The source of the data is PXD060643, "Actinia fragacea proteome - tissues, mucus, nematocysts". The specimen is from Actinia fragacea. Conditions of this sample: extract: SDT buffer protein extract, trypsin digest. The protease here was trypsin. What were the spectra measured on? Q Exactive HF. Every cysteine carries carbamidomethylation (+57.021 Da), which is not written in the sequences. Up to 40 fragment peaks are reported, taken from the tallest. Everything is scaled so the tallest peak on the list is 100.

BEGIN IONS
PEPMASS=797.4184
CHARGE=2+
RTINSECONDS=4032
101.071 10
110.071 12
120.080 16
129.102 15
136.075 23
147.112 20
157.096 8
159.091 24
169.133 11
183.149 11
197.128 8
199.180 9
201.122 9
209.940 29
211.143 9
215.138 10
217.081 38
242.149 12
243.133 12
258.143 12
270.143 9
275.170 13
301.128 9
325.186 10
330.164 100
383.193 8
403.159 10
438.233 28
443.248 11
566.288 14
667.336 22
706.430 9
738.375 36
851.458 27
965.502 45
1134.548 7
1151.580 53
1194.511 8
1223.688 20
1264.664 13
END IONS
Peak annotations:
* 147.112 = y1
* 275.170 = y2
* 438.233 = y3
* 566.288 = y4
* 667.336 = y5
* 738.375 = y6
* 851.458 = y7
* 965.502 = y8
* 1151.580 = y9
* 1264.664 = y10
* 330.164 = b3
* 443.248 = b4
* 129.102 = y1-H2O
* 258.143 = y2-NH3
* 1134.548 = y9-NH3
* 301.128 = internal WN
* 101.071 = Imm-Q
* 136.075 = Imm-Y
* 159.091 = Imm-W
Candidates, best first:
  TEVLWNLATQYQK, probability 0.98
Mods: none; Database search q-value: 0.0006; From protein: Uncharacterized protein LOC116288498 isoform X1 (LOC116288498, A0A6P8HF14); Residues: 648-660; Residues whose order the peaks leave open: T1-V3